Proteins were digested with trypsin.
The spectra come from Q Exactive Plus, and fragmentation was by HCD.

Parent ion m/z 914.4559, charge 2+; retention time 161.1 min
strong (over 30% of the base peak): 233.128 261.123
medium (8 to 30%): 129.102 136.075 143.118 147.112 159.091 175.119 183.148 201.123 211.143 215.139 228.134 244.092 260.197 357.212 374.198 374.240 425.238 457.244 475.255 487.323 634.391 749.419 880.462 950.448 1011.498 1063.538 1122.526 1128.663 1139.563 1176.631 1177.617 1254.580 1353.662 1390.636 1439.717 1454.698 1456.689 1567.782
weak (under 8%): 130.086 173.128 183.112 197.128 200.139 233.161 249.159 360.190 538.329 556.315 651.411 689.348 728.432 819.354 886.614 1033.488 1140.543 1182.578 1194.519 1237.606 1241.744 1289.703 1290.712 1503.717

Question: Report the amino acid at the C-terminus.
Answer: K (lysine).

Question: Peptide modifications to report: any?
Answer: None to report.

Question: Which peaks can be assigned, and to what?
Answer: y1 +K at 147.112; y2 +L at 260.197; y3 +N at 374.240; y4 +I at 487.323; y5 +F at 634.391; y6 +D at 749.419; y7 +M at 880.462; y8 +M at 1011.498; y9 +Q at 1139.563; y10 +D at 1254.580; y11 +V at 1353.662; y13 +LT at 1567.782; b2 +PY at 261.123; b4 +LT at 475.255; b6 +VD at 689.348; b10 at 1194.519; y1-H2O at 129.102; y1-NH3 at 130.086; y3-NH3 at 357.212; y9-NH3 at 1122.526; b4-H2O at 457.244; b5-H2O at 556.315; a2 at 233.128; int. TV-CO at 173.128; int. TV-H2O at 183.112; int. LT-H2O at 197.128; int. IN-CO at 200.139; int. TV at 201.123; int. LT at 215.139; int. IN at 228.134; int. DQ at 244.092; immonium Y at 136.075

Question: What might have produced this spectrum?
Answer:
  PYLTVDQMMDFINLK | secure

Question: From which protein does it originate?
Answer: 1-phosphatidylinositol 4,5-bisphosphate phosphodiesterase beta-1 (Plcb1, Q9Z1B3), residues 238 to 252.

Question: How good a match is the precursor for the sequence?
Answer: The calculated m/z equals 914.4546; accordingly, the error equals +1.4 ppm.

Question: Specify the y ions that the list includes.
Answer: y1, y2, y3, y4, y5, y6, y7, y8, y9, y10, y11 and y13.

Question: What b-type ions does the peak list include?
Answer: b2, b4, b6 and b10.